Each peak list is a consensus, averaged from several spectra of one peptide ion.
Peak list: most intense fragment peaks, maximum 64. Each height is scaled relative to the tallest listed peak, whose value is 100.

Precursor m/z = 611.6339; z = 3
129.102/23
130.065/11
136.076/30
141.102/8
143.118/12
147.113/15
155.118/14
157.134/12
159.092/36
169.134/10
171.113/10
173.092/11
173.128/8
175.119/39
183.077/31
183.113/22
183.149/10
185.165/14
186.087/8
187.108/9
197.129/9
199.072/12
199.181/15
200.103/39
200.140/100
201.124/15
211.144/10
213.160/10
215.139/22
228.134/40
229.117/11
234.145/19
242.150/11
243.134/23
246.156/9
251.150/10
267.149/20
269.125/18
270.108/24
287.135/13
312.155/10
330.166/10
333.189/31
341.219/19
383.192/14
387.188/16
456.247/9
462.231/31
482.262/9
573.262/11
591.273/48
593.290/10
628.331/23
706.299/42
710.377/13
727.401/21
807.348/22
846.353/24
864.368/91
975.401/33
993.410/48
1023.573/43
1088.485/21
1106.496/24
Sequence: NLLDTAVLEGTDEESAR, confident, 99%
Mods: none; Molecular formula: C75H125N21O32; Share of listed intensity explained: 63%; Organism: Escherichia coli
Fragment ions:
  143.12 int(AV-CO)
  171.11 int(AV)
  173.09 int(TA)
  175.12 y1
  185.17 int(VL-CO)
  200.14 a2
  201.12 int(LD-CO)
  213.16 int(VL)
  215.14 int(LE-CO)
  228.13 b2
  229.12 int(LD)
  243.13 int(LE)
  246.16 y2
  287.14 y5-H2O^2+
  312.16 int(LDT-H2O)
  330.17 int(LDT)
  333.19 y3
  341.22 b3
  387.19 int(DTAV)
  456.25 b4
  462.23 y4
  573.26 y5-H2O
  591.27 y5
  628.33 b6
  706.30 y6
  710.38 b7-NH3
  727.40 b7
  807.35 y7
  846.35 y8-H2O
  864.37 y8
  975.40 y9-H2O
  993.41 y9
  1088.49 y10-H2O
  1106.50 y10

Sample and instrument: Biological source: Escherichia coli. The experiment used HCD for fragmentation.